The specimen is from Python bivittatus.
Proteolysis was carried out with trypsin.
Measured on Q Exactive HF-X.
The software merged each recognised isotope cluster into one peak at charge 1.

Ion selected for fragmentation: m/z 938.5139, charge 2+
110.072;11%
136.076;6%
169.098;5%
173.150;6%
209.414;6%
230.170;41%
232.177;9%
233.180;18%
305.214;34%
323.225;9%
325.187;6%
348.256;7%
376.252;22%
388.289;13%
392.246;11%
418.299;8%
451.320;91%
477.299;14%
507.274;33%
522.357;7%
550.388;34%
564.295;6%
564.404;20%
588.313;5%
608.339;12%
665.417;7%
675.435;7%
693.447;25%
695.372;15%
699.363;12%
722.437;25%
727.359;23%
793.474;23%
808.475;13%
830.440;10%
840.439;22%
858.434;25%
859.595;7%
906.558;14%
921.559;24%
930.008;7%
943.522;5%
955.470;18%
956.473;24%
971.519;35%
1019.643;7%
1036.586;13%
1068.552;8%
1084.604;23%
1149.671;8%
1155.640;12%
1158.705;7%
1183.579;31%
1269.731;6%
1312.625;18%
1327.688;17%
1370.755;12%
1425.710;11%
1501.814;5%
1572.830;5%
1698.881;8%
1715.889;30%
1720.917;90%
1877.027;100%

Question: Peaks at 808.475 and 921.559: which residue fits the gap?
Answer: Taking the difference yields 113.084, in agreement with leucine or isoleucine (L/I), residue mass 113.084.

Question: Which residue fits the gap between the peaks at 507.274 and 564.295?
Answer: The two peaks differ by 57.021; this matches glycine (G), residue mass 57.021.

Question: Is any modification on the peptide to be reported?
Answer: Yes, the peptide has a TMTpro tag on the N-terminus and a TMTpro tag on K11.

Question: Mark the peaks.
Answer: 451.320 -> y1 | 305.214 -> cleaved tag | 507.274 -> b2 | 1183.579 -> b8 | 693.447 -> y3 | 921.559 -> y5 | 727.359 -> b4 | 840.439 -> b5 | 564.404 -> y2 | 955.470 -> b6 | 1312.625 -> b9 | 1036.586 -> y6 | 808.475 -> y4 | 699.363 -> a4 | 392.246 -> b1 | 1425.710 -> b10 | 1149.671 -> y7 | 1068.552 -> b7 | 930.008 -> parent-NH3(2+) | 675.435 -> y3-H2O | 564.295 -> b3 | 136.076 -> Y immonium

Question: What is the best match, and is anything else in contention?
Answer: (tmtpro)-SDGYIDLDELK(tmtpro) (near certain, 99%)

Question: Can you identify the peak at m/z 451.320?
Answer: That's y1 at m/z 451.320, in other words the last residue (K), charge 1+.

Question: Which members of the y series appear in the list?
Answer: y1, y2, y3, y4, y5, y6 and y7.

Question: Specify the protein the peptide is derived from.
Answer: Calglandulin (TNNC1, A0A9F2R9L1), residues 108 to 118.

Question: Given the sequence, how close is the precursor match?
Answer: A theoretical m/z of 938.5134 puts the error at +0.5 ppm.